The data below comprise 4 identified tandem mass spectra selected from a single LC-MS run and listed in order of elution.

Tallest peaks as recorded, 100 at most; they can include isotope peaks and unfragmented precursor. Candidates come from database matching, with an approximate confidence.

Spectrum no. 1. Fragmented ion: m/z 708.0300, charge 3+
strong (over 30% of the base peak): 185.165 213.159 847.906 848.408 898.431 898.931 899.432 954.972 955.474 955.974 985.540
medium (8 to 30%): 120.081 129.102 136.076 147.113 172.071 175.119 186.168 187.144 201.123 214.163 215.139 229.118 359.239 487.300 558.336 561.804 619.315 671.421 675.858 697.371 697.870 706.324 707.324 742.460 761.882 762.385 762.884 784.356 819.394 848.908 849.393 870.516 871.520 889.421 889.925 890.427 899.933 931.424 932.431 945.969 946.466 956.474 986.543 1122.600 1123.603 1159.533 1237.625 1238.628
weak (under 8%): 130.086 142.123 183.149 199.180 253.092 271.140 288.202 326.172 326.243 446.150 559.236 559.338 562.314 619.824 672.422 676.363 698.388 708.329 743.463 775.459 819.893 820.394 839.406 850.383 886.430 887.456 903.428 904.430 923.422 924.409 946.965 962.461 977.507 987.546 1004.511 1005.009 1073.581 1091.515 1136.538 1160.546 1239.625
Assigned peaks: 175.12 = y1 +R, 288.20 = y2 +I, 359.24 = y3 +A, 487.30 = y4 +Q, 558.34 = y5 +A, 671.42 = y6 +L, 742.46 = y7 +A, 870.52 = y8 +Q, 985.54 = y9 +D, 1122.60 = y10 +H, 561.80 = y10++, 1237.63 = y11 +D, 619.32 = y11++, 675.86 = y12++ +I, 761.88 = y14++ +GD, 819.39 = y15++ +D, 847.91 = y16++ +G, 898.43 = y17++ +T, 954.97 = y18++ +I, 1004.51 = y19++ +V, 213.16 = b2 +IV, 326.24 = b3 +I, 889.42 = y17-H2O++, 889.93 = y17-NH3++, 945.97 = y18-H2O++, 185.17 = a2, 187.14 = internal-IT-CO, 201.12 = internal-DI-CO, 215.14 = internal-IT, 229.12 = internal-DI, 253.09 = internal-DH, 271.14 = internal-AQA, 186.17 = a2 M+1, 214.16 = b2 M+1, 559.34 = y5 M+1, 672.42 = y6 M+1, 676.36 = y12++ M+1, 743.46 = y7 M+1, 762.39 = y14++ M+1, 762.88 = y14++ M+2, 819.89 = y15++ M+1, 820.39 = y15++ M+2, 848.41 = y16++ M+1, 848.91 = y16++ M+2, 871.52 = y8 M+1, 890.43 = y17-NH3++ M+1, 898.93 = y17++ M+1, 899.43 = y17++ M+2, 899.93 = y17++ M+3, 946.47 = y18-H2O++ M+1, 946.97 = y18-H2O++ M+2, 955.47 = y18++ M+1, 955.97 = y18++ M+2, 956.47 = y18++ M+3, 986.54 = y9 M+1, 987.55 = y9 M+2, 1005.01 = y19++ M+1, 1123.60 = y10 M+1, 1238.63 = y11 M+1, 1239.63 = y11 M+2
Match: IVITGDGDIDHDQALAQAIR isolated at M+1, probability 90%
PTMs: none
Chemical formula: C90H149N27O32

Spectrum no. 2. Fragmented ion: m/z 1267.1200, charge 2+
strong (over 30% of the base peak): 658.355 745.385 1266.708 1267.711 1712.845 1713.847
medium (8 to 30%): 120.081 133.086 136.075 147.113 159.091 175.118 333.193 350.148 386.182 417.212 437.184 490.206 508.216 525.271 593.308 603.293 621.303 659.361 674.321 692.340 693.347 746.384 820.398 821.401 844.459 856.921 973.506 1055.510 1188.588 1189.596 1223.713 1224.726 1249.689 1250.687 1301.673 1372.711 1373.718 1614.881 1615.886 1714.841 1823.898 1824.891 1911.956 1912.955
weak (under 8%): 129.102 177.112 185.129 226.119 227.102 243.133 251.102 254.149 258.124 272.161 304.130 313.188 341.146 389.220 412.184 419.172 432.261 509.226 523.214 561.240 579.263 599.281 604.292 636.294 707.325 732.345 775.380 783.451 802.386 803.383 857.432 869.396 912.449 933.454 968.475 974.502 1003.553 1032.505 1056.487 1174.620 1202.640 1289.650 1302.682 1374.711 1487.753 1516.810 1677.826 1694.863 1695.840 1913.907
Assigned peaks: 147.11 = y1 +K, 333.19 = y2 +W, 432.26 = y3 +V, 658.36 = y5 +PE, 745.39 = y6 +S, 844.46 = y7 +V, 973.51 = y8 +E, 1188.59 = y10 +SQ, 1301.67 = y11 +L, 1372.71 = y12 +A, 1487.75 = y13 +D, 1712.85 = y15 +PQ, 856.92 = y15++, 1911.96 = y17 +AQ, 185.13 = b2 +LA, 272.16 = b3 +S, 621.30 = b5 +YW, 692.34 = b6 +A, 820.40 = b7 +Q, 129.10 = y1-H2O, 1695.84 = y15-NH3, 1823.90 = y16-NH3, 912.45 = y16-NH3++, 254.15 = b3-H2O, 417.21 = b4-H2O, 603.29 = b5-H2O, 674.32 = b6-H2O, 802.39 = b7-H2O, 803.38 = b7-NH3, 593.31 = a5, 226.12 = internal-QP, 227.10 = internal-PE, 251.10 = internal-SY, 258.12 = internal-WA, 341.15 = internal-PQD, 350.15 = internal-YW, 386.18 = internal-WAQ, 412.18 = internal-PQDA, 419.17 = internal-SYW-H2O, 437.18 = internal-SYW, 508.22 = internal-ASYW, 525.27 = internal-PQDAL, 136.08 = immonium Y, 159.09 = immonium W, 604.29 = b5-H2O M+1, 659.36 = y5 M+1, 693.35 = b6 M+1, 746.38 = y6 M+1, 821.40 = b7 M+1, 974.50 = y8 M+1, 1189.60 = y10 M+1, 1302.68 = y11 M+1, 1373.72 = y12 M+1, 1374.71 = y12 M+2, 1713.85 = y15 M+1, 1714.84 = y15 M+2, 1824.89 = y16-NH3 M+1, 1912.96 = y17 M+1
Match: LASYWAQPQDALSQEVSPEVWK isolated at M+1, probability 90%
PTMs: none
Chemical formula: C116H170N28O36

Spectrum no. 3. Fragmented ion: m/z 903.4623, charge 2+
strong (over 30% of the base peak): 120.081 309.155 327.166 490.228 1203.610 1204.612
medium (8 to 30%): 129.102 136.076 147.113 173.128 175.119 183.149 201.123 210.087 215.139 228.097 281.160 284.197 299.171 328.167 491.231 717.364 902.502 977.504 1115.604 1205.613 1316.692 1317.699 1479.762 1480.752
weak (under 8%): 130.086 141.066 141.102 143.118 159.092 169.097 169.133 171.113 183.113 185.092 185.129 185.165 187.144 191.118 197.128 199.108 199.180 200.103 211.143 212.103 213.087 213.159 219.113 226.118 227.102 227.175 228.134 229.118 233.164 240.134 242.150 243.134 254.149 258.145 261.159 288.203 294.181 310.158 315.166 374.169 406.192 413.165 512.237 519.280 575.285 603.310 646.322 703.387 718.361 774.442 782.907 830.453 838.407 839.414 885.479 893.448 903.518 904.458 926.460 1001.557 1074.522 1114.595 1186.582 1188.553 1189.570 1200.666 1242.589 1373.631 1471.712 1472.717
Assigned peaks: 175.12 = y1 +R, 575.29 = y5, 646.32 = y6 +A, 717.36 = y7 +A, 830.45 = y8 +I, 977.50 = y9 +F, 1203.61 = y11 +PE, 1316.69 = y12 +I, 1479.76 = y13 +Y, 141.07 = b1 +(carb)-P, 228.10 = b2 +S, 327.17 = b3 +V, 490.23 = b4 +Y, 603.31 = b5 +I, 1186.58 = y11-NH3, 210.09 = b2-H2O, 309.16 = b3-H2O, 200.10 = a2, 299.17 = a3, 183.15 = internal-IP-CO, 185.13 = internal-IA, 199.11 = internal-PE-CO, 211.14 = internal-IP, 227.10 = internal-PE, 233.16 = internal-FI-CO, 261.16 = internal-FI, 374.17 = internal-PEF, 120.08 = immonium F, 136.08 = immonium Y, 310.16 = b3-H2O M+1, 328.17 = b3 M+1, 491.23 = b4 M+1, 718.36 = y7 M+1, 1204.61 = y11 M+1, 1205.61 = y11 M+2, 1317.70 = y12 M+1
Match: (carb)-PSVYIPEFIAANQSAR, probability 99%
PTMs: carbamylation on the N-terminus
Chemical formula: C81H124N22O25
Error: -0.4 ppm

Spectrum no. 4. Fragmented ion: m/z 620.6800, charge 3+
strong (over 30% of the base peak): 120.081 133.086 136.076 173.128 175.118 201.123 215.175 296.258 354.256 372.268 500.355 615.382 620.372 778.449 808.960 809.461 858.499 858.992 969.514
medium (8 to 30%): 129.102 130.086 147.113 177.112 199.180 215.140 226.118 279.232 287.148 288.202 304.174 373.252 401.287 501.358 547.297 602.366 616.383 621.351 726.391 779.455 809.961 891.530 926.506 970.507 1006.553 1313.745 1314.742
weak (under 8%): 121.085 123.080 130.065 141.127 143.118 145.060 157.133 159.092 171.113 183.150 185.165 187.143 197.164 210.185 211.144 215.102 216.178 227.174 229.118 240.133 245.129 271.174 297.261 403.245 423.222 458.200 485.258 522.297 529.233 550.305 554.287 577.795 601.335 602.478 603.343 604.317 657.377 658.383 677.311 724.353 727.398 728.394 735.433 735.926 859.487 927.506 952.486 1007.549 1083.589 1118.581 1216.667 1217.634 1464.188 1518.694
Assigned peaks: 175.12 = y1 +R, 288.20 = y2 +I, 401.29 = y3 +L, 500.36 = y4 +V, 615.38 = y5 +D, 778.45 = y6 +Y, 891.53 = y7 +I, 1006.55 = y8 +D, 1313.75 = y11 +PPL, 657.38 = y11++, 735.43 = y12++ +R, 808.96 = y13++ +F, 858.50 = y14++ +V, 145.06 = b1 +(carb)-T, 547.30 = b4 +VFR, 969.51 = b8, 485.26 = b8++, 271.17 = y2-NH3, 226.12 = b2-H2O, 952.49 = b8-NH3, 403.25 = internal-VFR, 423.22 = internal-PPLD, 120.08 = immonium F, 136.08 = immonium Y, 121.09 = immonium F M+1, 501.36 = y4 M+1, 616.38 = y5 M+1, 779.46 = y6 M+1, 809.46 = y13++ M+1, 809.96 = y13++ M+2, 1007.55 = y8 M+1, 1314.74 = y11 M+1
Match: (carb)-TVFRPPLDIYDVLIR, probability 99%
PTMs: carbamylation on the N-terminus
Chemical formula: C87H138N22O23
Error: -6.6 ppm

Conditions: The sample material stems from Homo sapiens. Recorded for this sample: run type: fraction series; strain: HEK293; material: cells; dose: 250 µg peptide; fraction: 02. The digest was prepared with trypsin. Fragmentation was carried out by HCD.